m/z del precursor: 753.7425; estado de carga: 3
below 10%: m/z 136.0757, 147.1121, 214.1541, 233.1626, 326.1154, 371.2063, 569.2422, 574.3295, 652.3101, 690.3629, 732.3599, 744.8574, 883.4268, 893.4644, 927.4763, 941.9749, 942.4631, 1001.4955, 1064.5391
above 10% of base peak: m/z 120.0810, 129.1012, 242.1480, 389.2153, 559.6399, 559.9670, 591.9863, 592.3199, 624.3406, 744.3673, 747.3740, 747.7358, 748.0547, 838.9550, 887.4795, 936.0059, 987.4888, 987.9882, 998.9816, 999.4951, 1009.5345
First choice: QLFPPPPGTSLTHALGAWRGR
Match confidence: 0.90
Modifications: none
Chemical formula: C104H159N31O26
Calculated monoisotopic mass: 2258.2073 Da
Cleavages seen: 5 of 20
Neutral mass: 2258.206 Da
What each peak is:
- 120.08: imm(F)
- 214.15: a(2)
- 242.15: b(2)
- 371.21: b(3)-H2O
- 389.22: b(3)
- 574.33: y(4)
- 624.34: y(18)+++
- 747.74: precursor-H2O+++
- 748.05: precursor-NH3+++
- 838.96: y(16)++
- 887.48: y(17)++
- 927.48: b(18)-H2O++
- 936.01: y(18)++
- 1009.53: y(19)++

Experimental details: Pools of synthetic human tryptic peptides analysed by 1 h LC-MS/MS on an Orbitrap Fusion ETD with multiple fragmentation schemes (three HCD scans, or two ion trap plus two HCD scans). The sample: run type: standard. For these spectra the fragmentation method was HCD. The sample consists of synthetic peptides.